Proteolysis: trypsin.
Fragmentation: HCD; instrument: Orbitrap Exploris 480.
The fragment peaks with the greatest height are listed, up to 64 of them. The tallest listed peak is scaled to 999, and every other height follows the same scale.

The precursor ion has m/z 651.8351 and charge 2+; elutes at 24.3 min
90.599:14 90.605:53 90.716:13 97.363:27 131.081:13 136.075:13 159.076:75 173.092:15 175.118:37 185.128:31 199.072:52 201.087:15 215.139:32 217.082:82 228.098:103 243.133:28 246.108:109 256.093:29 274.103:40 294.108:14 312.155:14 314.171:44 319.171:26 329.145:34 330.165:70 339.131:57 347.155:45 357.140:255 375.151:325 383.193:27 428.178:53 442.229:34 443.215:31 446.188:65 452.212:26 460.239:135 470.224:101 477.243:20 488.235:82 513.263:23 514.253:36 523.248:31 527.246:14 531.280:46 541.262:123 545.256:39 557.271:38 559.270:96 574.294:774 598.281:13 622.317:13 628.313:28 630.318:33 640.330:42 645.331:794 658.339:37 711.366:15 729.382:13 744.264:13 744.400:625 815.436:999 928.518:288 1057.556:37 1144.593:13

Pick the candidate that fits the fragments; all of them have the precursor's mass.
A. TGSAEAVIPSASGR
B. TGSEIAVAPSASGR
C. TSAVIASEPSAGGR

Option: B; peptide: TGSEIAVAPSASGR. Ion matches (b and y): 10 for A, 17 for B and 1 for C.

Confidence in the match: 99%
Fragment assignments:
- 175.12: y1
- 319.17: y3
- 477.24: y5
- 574.29: y6
- 645.33: y7
- 744.40: y8
- 815.44: y9
- 928.52: y10
- 1057.56: y11
- 1144.59: y12
- 159.08: b2
- 246.11: b3
- 375.15: b4
- 488.24: b5
- 559.27: b6
- 658.34: b7
- 729.38: b8
- 557.27: y6-NH3
- 628.31: y7-NH3
- 228.10: b3-H2O
- 357.14: b4-H2O
- 470.22: b5-H2O
- 541.26: b6-H2O
- 640.33: b7-H2O
- 711.37: b8-H2O
- 131.08: a2
- 347.16: a4
- 460.24: a5
- 531.28: a6
- 185.13: internal IA
- 199.07: internal SE-H2O
- 215.14: internal EI-CO
- 217.08: internal SE
- 243.13: internal EI
- 256.09: internal GSE-H2O
- 274.10: internal GSE
- 312.16: internal SEI-H2O
- 314.17: internal EIA
- 330.17: internal SEI